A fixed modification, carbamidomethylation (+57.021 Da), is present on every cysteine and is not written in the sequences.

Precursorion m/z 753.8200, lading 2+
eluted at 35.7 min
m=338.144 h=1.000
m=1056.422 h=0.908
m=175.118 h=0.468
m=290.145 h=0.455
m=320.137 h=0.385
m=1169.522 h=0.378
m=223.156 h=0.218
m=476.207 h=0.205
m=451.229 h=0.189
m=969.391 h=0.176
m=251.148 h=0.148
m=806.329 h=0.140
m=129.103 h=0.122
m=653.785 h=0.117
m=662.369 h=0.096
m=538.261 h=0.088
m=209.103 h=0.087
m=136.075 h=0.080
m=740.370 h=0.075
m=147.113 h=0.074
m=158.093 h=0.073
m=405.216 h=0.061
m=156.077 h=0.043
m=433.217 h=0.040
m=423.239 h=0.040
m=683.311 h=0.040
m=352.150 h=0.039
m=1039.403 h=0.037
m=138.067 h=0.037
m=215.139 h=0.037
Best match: EAHISYSQDADDR 0.90
Mods: none; Formula: C61H91N19O26; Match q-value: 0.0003; Protein: Alkyldihydroxyacetonephosphate synthase, peroxisomal (Agps, Q9EQR2); Order not fixed by the main ion series: E1-A2, S7-D9, A10-D11
What each peak is:
  136.08 Imm-Y
  158.09 y1-17
  175.12 y1
  209.10 internal AH
  223.16 internal HI-28
  251.15 internal HI
  290.15 y2
  320.14 b3-18
  338.14 b3
  433.22 b4-18
  451.23 b4
  476.21 y4
  538.26 b5
  653.79 y11^2
  683.31 b6-18
  806.33 y7
  969.39 y8
  1039.40 y9-17
  1056.42 y9

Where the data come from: Source organism: Rattus norvegicus. The digestion used trypsin. MS/MS acquired on Q Exactive.